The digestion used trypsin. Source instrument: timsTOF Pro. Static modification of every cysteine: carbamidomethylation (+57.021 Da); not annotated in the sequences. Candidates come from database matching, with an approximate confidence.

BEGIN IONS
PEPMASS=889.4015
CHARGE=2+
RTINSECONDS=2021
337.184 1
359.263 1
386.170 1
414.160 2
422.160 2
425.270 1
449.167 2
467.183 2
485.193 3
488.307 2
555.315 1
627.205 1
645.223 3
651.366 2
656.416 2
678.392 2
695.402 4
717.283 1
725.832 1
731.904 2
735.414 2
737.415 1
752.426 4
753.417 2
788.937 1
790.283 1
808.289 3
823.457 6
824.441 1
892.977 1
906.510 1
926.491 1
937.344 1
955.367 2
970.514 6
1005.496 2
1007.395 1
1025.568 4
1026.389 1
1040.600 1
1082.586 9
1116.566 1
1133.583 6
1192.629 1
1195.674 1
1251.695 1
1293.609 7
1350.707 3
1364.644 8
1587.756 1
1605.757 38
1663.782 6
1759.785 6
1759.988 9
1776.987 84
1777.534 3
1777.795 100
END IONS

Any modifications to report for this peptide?
No, none.

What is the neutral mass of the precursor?
Computed: 1776.788 Da. Method: (m/z − 1.00728) × 2.

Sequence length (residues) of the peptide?
16 residues long.

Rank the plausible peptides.
#1 DGPGSACYFATYEIVK (confident, 99%)

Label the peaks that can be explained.
359.263 is y(3), 488.307 is y(4), 651.366 is y(5), 752.426 is y(6), 823.457 is y(7), 970.514 is y(8), 1133.583 is y(9), 1293.609 is y(10), 1364.644 is y(11), 1605.757 is y(14), 414.160 is b(5), 485.193 is b(6), 645.223 is b(7), 808.289 is b(8), 955.367 is b(9), 1026.389 is b(10), 1116.566 is y(9)-NH3, 1587.756 is y(14)-H2O, 467.183 is b(6)-H2O, 627.205 is b(7)-H2O, 790.283 is b(8)-H2O, 937.344 is b(9)-H2O, 1777.795 is prec
Likely co-fragmented peptide: IGPNVTIGPNVVIGDGVR (2+), giving 695.402 is b(7), 1025.568 is y(10), 1082.586 is y(11), 1195.674 is y(12)